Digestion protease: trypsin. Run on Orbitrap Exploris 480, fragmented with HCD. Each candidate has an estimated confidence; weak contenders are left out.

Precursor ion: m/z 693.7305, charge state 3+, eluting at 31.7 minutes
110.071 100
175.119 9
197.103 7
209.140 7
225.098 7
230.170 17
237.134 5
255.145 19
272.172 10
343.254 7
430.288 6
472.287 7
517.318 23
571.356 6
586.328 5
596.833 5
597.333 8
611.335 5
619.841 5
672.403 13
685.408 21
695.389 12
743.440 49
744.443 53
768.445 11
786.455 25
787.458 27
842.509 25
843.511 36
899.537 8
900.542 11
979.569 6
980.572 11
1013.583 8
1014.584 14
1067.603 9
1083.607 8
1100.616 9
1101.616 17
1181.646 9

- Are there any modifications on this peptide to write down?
  Yes - a TMT 6/10/11-plex tag on the N-terminus and a TMT 6/10/11-plex tag on K10.

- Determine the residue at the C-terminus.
  Arginine, written R.

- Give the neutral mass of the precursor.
  2078.170 Da. Working: subtract the proton mass 1.00728 from the m/z, then multiply by 3.

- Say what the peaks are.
  y1 +R at 175.119, y4 +K[TMT6plex]YF at 842.509, y5 +H at 979.569, b4 at 685.408, b5 +T at 786.455, b8 +SLN at 1100.616, b5-H2O at 768.445, a2 at 430.288, immonium H at 110.071, whole tag at 230.170

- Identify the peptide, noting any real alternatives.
  1. [TMT6plex]-DLQVTSLNHK[TMT6plex]YFR 0.98

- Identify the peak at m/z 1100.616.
  The ion b8 gives the peak at m/z 1100.616; it corresponds to the first 8 residues (DLQVTSLN), charge 1+.

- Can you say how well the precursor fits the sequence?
  The expected m/z is 693.7299, making the error +0.9 ppm.

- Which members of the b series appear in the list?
  b4, b5 and b8.